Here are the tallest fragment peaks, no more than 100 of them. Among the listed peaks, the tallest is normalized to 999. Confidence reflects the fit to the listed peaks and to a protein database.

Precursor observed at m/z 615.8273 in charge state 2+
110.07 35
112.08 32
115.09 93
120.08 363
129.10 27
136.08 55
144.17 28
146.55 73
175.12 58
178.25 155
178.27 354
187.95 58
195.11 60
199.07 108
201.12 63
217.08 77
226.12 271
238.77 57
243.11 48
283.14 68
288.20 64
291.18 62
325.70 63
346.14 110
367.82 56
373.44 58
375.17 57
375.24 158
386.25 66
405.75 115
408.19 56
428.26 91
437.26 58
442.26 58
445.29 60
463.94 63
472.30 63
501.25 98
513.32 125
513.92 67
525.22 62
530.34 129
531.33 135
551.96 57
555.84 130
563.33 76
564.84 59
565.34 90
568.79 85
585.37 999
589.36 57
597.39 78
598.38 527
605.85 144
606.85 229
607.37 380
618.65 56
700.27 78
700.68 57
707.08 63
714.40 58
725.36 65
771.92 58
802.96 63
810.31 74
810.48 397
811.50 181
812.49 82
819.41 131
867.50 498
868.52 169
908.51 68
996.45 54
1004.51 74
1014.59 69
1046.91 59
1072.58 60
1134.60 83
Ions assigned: imm F 120.08; b2-H2O 199.07; b2 217.08; GPQ internal 283.14; y2 288.20; b3-H2O 346.14; y3 375.24; y7++ 405.75; y5 585.37; y7 810.48; y8 867.50; y9 1014.59
Peptide: ESFGPQPISRL 99%
Chemical formula: C55H87N15O17
Calculated monoisotopic mass: 1229.6404 Da
Share of listed intensity explained: 32%
Bonds covered: 6 of 10
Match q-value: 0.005
Source protein: DNA repair protein RAD51 homolog 1 (RAD51, Q06609)
Measured neutral mass: 1229.640 Da
Residues whose order the peaks leave open: E1-S2, P5-Q6, P7-I8, R10-L11

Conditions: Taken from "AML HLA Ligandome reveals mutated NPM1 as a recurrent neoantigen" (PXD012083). Derived from Homo sapiens. Sample conditions: clinical group: acute myeloid leukemia; extract: HLA-bound peptides (immunoprecipitation). The samples were not digested with a protease. The data were collected using HCD fragmentation.